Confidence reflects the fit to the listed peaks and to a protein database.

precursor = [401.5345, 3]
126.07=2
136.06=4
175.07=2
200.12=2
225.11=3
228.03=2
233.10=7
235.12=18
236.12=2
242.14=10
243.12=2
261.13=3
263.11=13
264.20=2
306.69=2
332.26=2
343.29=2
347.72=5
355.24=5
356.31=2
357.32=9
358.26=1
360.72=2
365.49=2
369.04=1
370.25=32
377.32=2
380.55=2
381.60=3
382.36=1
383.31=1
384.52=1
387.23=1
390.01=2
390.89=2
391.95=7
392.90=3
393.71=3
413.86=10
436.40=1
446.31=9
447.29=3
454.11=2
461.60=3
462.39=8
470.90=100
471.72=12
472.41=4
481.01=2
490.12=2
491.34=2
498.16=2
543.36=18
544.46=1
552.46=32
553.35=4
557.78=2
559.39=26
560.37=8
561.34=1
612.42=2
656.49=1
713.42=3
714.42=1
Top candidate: VYNITNGEHR
Match confidence: secure
Chemical formula: C51H79N17O17
Intensity explained: 53%
Bonds covered: 8 of 9
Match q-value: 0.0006
Precursor neutral mass: 1201.582 Da
Order not fixed by the main ion series: G7-E8
Peak annotations:
470.90,y8++
552.46,y9++
235.12,a2
543.36,y9-H2O++
263.11,b2
413.86,y7++
446.31,b8++
357.32,y6++
136.06,Imm-Y
713.42,y6
175.07,y1
612.42,y5
377.32,b3
498.16,y4
490.12,b4
714.42,y6 isotope

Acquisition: The protease here was trypsin. The peptide ions were fragmented by CID; the mass spectrometer was LTQ Orbitrap Elite. Fragment m/z values are accurate only to about 0.5.